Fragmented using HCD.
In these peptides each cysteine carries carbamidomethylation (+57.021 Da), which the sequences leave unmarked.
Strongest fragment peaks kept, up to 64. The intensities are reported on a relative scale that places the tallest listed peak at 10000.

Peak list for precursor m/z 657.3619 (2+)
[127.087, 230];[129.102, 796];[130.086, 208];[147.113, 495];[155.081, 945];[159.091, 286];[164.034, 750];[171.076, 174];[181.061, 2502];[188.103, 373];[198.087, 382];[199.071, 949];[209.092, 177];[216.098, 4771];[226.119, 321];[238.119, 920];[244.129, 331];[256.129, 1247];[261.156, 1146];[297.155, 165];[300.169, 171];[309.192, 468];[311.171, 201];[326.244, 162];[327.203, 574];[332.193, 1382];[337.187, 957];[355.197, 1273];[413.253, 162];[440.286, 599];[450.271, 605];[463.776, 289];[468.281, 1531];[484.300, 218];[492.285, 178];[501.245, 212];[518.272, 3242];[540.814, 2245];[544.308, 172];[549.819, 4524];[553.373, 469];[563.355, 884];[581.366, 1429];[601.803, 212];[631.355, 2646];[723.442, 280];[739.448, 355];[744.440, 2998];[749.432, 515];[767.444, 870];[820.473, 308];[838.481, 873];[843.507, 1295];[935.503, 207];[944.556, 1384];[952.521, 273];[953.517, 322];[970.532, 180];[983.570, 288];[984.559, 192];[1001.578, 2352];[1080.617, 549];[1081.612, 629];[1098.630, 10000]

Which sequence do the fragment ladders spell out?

Charge 2+ and m/z 657.3619 put the neutral mass of the precursor at 1312.709 Da.

From a start of water plus a proton (19.018), the y ions read from the C-terminal end:
y1 147.113: +128.095 = K
y2 261.156: +114.043 = N
y3 332.193: +71.037 = A
y4 518.272: +186.079 = W
y5 631.355: +113.083 = L/I
y6 744.440: +113.085 = L/I
y7 843.507: +99.067 = V
y8 944.556: +101.049 = T
y9 1001.578: +57.022 = G
y10 1098.630: +97.052 = P
From the last y ion to the intact peptide (MH+): 215.09 = a gap that fits N + T, or Q + S (order open)

So far the sequence reads [gap 215.09]PGTVLLWANK, with masses in place of the unread parts. L is written for L/I.

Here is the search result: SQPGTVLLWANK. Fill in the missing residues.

215.09: SQ, 215.091 by calculation
Peptide mass: 1312.714 Da (calculated).

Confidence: firm
Peak identities: int. PG-CO (127.087), y1-H2O (129.102), y1-NH3 (130.086), y1 (147.113), int. PG (155.081), imm W (159.091), a2 (188.103), b2-H2O (198.087), b2-NH3 (199.071), b2 (216.098), int. QP (226.119), int. PGT-H2O (238.119), y2-NH3 (244.129), int. PGT (256.129), y2 (261.156), int. LW (300.169), int. VLL (326.244), y3 (332.193), int. PGTV (355.197), int. LLW (413.253), y8-H2O²⁺ (463.776), int. PGTVL (468.281), y9-H2O²⁺ (492.285), y4-NH3 (501.245), y4 (518.272), y10-H2O²⁺ (540.814), y10²⁺ (549.819), int. PGTVLL (581.366), y5 (631.355), y6 (744.440), y7 (843.507), y8 (944.556), y9-H2O (983.570), y9-NH3 (984.559), y9 (1001.578), y10-H2O (1080.617), y10-NH3 (1081.612), y10 (1098.630)